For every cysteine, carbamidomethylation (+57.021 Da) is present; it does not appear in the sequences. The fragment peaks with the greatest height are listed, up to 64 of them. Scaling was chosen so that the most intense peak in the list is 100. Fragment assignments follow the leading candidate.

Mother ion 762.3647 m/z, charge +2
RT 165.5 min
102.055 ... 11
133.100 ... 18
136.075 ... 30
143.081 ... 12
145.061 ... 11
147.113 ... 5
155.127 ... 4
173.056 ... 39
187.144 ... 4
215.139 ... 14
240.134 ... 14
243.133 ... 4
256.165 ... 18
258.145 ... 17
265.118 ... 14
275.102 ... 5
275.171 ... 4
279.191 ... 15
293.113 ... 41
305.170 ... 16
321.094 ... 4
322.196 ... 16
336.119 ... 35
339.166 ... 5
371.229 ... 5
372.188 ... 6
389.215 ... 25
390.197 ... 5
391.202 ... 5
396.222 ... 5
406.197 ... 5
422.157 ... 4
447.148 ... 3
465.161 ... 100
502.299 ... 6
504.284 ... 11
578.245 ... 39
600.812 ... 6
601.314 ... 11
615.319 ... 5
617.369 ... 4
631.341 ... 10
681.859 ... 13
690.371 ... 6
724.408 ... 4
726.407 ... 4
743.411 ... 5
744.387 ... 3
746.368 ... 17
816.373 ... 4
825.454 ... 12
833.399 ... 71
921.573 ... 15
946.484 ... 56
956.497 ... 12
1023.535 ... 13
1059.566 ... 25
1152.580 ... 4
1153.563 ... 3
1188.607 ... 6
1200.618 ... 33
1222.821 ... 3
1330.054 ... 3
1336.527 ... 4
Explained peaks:
147.113,y1+ +K
275.171,y2+ +Q
389.215,y3+ +N
502.299,y4+ +L
631.341,y5+ +E
746.368,y6+ +D
833.399,y7+ +S
946.484,y8+ +L
1059.566,y9+ +L
1188.607,y10+ +E
173.056,b1+ +[Carbamyl]-E
336.119,b2+ +Y
465.161,b3+ +E
578.245,b4+ +L
258.145,y2-NH3+
372.188,y3-NH3+
816.373,y7-NH3+
447.148,b3-H2O+
145.061,a1+
215.139,internal EL-CO
243.133,internal EL
265.118,internal YE-CO
275.102,internal YE-H2O
293.113,internal YE
406.197,internal YEL
102.055,imm E
136.075,imm Y
Possible peptides: {"[Carbamyl]-EYELLSDELNQK": "99%"}
Elemental formula: C65H102N16O26
Monoisotopic mass: 1522.7151 Da
Error: -0.2 ppm
Intensity explained: 65%
Organism: Homo sapiens
Measured neutral mass: 1522.715 Da
Residues the ladder does not order: none

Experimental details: Sample origin: Homo sapiens. Recorded for this sample: material: cells; strain: 143B.TK- and its rho0 derivative (mixed); method: SILAC labelling, Q Exactive; silac mix: rho0 cells versus parental 143B.TK- cells. The enzyme used for digestion was trypsin. The peptide ions were fragmented by HCD.